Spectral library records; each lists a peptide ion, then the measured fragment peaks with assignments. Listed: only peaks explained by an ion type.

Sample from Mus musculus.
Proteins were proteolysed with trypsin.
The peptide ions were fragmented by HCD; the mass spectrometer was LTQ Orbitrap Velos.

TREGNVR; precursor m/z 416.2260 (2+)
  72.081,96 imm(V)
  74.060,56 a1
  84.044,27 imm(E-H2O)
  102.055,36 imm(E)
  112.087,73 imm(R-NH3)
  157.110,30 y1-H2O
  158.092,221 y1-NH3
  175.119,1000 y1
  241.127,45 b2-NH3
  258.151,16 b2
  357.192,36 y6-NH3++
  365.702,18 y6++
  407.715,17 prec-NH3++
  445.253,49 y4
  558.266,45 b5
  574.294,57 y5
Conf.: high, 99%

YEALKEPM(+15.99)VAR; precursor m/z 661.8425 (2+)
  102.055,107 imm(E)
  112.087,74 imm(R-NH3)
  136.075,782 imm(Y)
  158.091,109 y1-NH3
  173.093,57 EA-CO internal
  175.119,633 y1
  201.085,74 EA internal
  242.187,73 LK internal
  246.155,63 y2
  265.118,558 a2
  293.113,1000 b2
  359.174,67 b6-NH3++
  364.150,718 b3
  371.226,52 LKE internal
  423.732,81 y7++
  442.264,82 EALK internal
  525.313,808 y5-CH4SO
  589.311,372 y5
  629.840,76 prec-CH4SO++
  654.357,432 y6-CH4SO
  718.361,218 y6
  734.371,56 b6
  782.451,518 y7-CH4SO
  846.452,161 y7
  895.536,205 y8-CH4SO
  959.529,54 y8
  966.577,236 y9-CH4SO
  1030.563,62 y9
Conf.: high, 99%

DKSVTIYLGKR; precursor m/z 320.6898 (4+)
  112.088,66 imm(R-NH3)
  136.076,657 imm(Y)
  158.092,242 y1-NH3
  175.119,1000 y1
  226.119,125 b2-H2O
  244.127,101 b2
  313.150,83 b3-H2O
  318.694,104 y5++
  331.159,85 b3
  343.203,108 y3-NH3
  360.236,395 y3
  473.319,387 y4
  636.379,392 y5
Conf.: high, 99%

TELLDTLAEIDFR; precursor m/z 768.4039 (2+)
  120.081,475 imm(F)
  158.091,61 y1-NH3
  175.118,321 y1
  185.128,83 LA internal
  187.145,61 TL-CO internal
  197.128,147 TL-H2O internal
  199.181,196 LL-CO internal
  201.086,56 AE internal
  201.124,126 LD-CO internal
  203.102,486 a2
  215.139,112 TL internal
  227.174,92 LL internal
  229.120,105 LD internal
  231.097,1000 b2
  243.134,99 EL internal
  305.161,71 y2-NH3
  312.156,114 LDT-H2O internal
  322.187,980 y2
  326.172,75 b3-H2O
  330.167,129 LDT internal
  344.182,229 b3
  420.186,55 y3-NH3
  550.293,84 y4
  679.342,66 y5
  750.378,288 y6
  863.467,162 y7
  1062.494,60 y9-NH3
  1079.536,305 y9
  1192.610,137 y10
Conf.: high, 99%

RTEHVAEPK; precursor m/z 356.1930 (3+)
  84.045,104 imm(E-H2O)
  84.081,990 imm(K-NH3)
  101.108,63 imm(K)
  102.055,80 imm(E)
  110.072,1000 imm(H)
  112.087,68 imm(R-NH3)
  129.102,942 y1-H2O
  130.086,299 y1-NH3
  147.113,435 y1
  226.157,183 y2-H2O
  244.165,901 y2
  262.632,377 b4++
  312.168,176 b5++
  347.682,109 b6++
  359.204,151 a3
  387.198,459 b3
  444.247,51 y4
  496.262,162 a4
  507.233,46 b4-NH3
  524.257,743 b4
Conf.: high, 99%